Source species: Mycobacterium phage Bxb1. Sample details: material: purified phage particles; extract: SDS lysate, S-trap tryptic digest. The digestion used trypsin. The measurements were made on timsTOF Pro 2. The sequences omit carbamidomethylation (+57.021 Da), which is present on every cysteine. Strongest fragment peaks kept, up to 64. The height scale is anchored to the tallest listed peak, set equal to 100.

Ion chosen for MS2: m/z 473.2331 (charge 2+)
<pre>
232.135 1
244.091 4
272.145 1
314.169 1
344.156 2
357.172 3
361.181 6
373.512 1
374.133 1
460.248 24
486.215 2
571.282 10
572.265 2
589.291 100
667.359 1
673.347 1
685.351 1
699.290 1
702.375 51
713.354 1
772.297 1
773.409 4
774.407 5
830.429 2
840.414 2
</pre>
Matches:
1) ENLDRDIA (prob. 40%)
Observed mass: 944.452 Da
What each peak is:
b2 244.091
b3 357.172
y5-H2O 571.282
y5-NH3 572.265
y5 589.291
y6-NH3 685.351
y6 702.375